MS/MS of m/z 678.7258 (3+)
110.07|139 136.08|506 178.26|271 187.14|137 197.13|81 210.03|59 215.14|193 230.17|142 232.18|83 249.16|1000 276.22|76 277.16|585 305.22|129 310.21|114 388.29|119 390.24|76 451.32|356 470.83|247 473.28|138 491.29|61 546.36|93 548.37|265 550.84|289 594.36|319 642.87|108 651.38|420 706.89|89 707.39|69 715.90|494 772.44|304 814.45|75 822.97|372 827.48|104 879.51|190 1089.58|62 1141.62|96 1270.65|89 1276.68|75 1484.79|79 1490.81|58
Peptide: YILTLENSC(cam)GK(tmtpro)K(tmtpro)
Assignment confidence: 99%
Also possible: nothing close
Modified residues: carbamidomethylation on C9, a TMTpro tag on K11 and a TMTpro tag on K12 | Elemental formula: C78[13C]14H154N18[15N]4O26S | Calculated monoisotopic mass: 2033.1476 Da | Precursor mass error: +3.9 ppm | Bonds covered: 9 of 11 | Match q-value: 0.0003 | Taxon: Mus musculus | Observed mass: 2033.156 Da
Labelled peaks:
m/z 451.32: y1
m/z 470.83: y3^2+
m/z 550.84: y4^2+
m/z 594.36: y5^2+
m/z 651.38: y6^2+
m/z 715.90: y7^2+
m/z 772.44: y8^2+
m/z 822.97: y9^2+
m/z 879.51: y10^2+
m/z 277.16: b2
m/z 390.24: b3
m/z 491.29: b4
m/z 642.87: y6-17^2+
m/z 706.89: y7-18^2+
m/z 707.39: y7-17^2+
m/z 814.45: y9-17^2+
m/z 473.28: b4-18
m/z 249.16: a2
m/z 187.14: int LT-28
m/z 197.13: int LT-18
m/z 215.14: int LT
m/z 136.08: immonium Y
m/z 305.22: tag ion

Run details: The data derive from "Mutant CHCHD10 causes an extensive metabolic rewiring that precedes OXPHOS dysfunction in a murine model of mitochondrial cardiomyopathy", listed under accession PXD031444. Species of origin: Mus musculus. The sample: material: heart. Enzyme used for proteolysis: trypsin. MS/MS on Orbitrap Fusion Lumos, fragmentation by HCD.